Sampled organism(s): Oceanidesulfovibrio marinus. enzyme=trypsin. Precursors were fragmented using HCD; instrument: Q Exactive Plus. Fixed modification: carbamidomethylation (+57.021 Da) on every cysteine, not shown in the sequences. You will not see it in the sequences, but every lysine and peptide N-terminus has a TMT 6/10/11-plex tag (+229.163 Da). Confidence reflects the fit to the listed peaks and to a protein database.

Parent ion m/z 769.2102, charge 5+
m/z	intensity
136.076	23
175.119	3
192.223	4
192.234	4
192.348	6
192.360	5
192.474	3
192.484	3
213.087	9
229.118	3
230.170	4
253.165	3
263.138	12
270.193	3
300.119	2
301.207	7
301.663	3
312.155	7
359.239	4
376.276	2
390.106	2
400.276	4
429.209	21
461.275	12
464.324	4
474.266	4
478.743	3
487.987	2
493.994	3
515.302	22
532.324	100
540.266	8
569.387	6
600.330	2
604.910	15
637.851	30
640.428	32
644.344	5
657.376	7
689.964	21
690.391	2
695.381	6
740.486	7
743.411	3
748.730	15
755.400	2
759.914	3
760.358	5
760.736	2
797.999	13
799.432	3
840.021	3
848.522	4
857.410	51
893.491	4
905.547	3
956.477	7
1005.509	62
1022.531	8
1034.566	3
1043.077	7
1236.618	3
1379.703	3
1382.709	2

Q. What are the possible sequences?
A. KLNIPIAAVTDTNCDPDVIDYVVPGNDDAIR, very strong

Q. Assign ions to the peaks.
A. y8 (857.410), b8++ (640.428), imm. Y (136.076), y8++ (429.209), b9++ (689.964), b7++ (604.910), b11++ (797.999), int. PDVID (540.266), int. PDV (312.155), b15++ (1043.077), y9 (956.477), b10++ (740.486), b6++ (569.387), y7 (760.358), b4++ (464.324), intact tag (230.170), y4 (474.266), y3 (359.239), b12++ (848.522), y1 (175.119), y2-H2O (270.193), b15-NH3++ (1034.566), b13++ (905.547), y9++ (478.743), int. NCD (390.106)

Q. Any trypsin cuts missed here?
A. Yes, 1: after K1.

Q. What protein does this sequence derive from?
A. Small ribosomal subunit protein uS2 (rpsB, A0A6P1ZKW0), residues 178 to 208.

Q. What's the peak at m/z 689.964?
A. The peak at m/z 689.964 comes from b9++, that is, the first 9 residues (KLNIPIAAV), charge 2+.